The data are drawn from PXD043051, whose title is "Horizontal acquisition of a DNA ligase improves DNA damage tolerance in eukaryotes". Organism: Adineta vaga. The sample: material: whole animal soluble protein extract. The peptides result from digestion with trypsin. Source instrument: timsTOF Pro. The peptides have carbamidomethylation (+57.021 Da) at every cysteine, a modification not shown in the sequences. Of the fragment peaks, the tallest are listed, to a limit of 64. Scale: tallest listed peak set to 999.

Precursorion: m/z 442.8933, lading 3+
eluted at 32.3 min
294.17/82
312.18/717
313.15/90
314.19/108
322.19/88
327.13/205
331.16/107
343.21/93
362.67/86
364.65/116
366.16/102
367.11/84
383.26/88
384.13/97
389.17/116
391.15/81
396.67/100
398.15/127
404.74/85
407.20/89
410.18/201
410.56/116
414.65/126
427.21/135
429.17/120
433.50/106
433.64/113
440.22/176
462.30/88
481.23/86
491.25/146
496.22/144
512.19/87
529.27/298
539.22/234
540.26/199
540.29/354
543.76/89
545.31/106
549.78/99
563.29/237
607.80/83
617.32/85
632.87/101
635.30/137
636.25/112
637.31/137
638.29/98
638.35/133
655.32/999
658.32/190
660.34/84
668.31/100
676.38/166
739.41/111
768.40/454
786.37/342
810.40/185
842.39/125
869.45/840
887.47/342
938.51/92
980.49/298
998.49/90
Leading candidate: LDTQTIDIDHR
Confidence: 0.99
Modifications: none
Formula: C55H91N17O21
Theoretical neutral mass: 1325.6575 Da
Error: +0.4 ppm
Backbone bonds with an ion: 6 of 10
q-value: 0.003
Order not fixed by the main ion series: L1-D2, T3-Q4, D9-R11
Peak annotations:
427.21 y(3)
540.29 y(4)
655.32 y(5)
768.40 y(6)
869.45 y(7)
549.78 y(9)^2+
294.17 y(2)-H2O
410.18 y(3)-NH3
637.31 y(5)-H2O
638.29 y(5)-NH3
980.49 y(8)-NH3
440.22 b(4)-H2O
313.15 int(TQT-H2O)
331.16 int(TQT)